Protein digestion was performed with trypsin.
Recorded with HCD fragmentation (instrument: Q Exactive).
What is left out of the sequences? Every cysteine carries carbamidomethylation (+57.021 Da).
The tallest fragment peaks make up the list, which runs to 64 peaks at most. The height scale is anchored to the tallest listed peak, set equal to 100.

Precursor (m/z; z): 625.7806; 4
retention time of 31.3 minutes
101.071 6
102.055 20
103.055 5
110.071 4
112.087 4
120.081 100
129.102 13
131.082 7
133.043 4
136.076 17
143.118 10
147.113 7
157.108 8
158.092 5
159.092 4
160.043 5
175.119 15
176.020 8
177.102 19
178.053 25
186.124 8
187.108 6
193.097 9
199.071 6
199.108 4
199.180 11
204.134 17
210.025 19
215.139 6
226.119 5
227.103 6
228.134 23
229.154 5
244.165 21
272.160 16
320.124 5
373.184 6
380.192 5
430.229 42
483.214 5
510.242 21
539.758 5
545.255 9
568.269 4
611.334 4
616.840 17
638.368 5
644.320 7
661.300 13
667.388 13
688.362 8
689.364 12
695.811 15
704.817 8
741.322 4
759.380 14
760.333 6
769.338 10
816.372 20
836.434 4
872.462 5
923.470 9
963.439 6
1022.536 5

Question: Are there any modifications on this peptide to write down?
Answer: Modifications to report: none.

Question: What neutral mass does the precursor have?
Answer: 2499.093 Da, which is the difference m/z − 1.00728 multiplied by 4.

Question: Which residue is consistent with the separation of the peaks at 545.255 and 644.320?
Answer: Gap of 99.065 observed, consistent with residue mass 99.068 for valine (V).

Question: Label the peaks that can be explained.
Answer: 147.11 = y(1) +K, 204.13 = y(2) +G, 430.23 = y(4) +PE, 545.26 = y(5) +D, 644.32 = y(6) +V, 816.37 = y(8) +GD, 963.44 = y(9) +F, 373.18 = b(3) +TDR, 510.24 = b(4) +H, 483.21 = b(8)^2, 539.76 = b(9)^2 +L, 568.27 = b(10)^2 +G, 661.30 = b(12)^2 +DA, 704.82 = b(13)^2 +S, 769.34 = b(14)^2 +E, 129.10 = y(1)-18, 186.12 = y(2)-18, 187.11 = y(2)-17, 199.07 = b(2)-18, 695.81 = b(13)-18^2, 760.33 = b(14)-18^2, 199.11 = PE-28 internal, 215.14 = TL internal, 227.10 = PE internal, 272.16 = TLG internal, 320.12 = FGD internal, 102.06 = E immonium, 110.07 = H immonium, 112.09 = R-17 immonium, 120.08 = F immonium, 133.04 = C(cam) immonium

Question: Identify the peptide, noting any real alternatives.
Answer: TDRHPPCTLGDASEFGDVDPEGK
Estimated confidence: secure
Other possibilities: none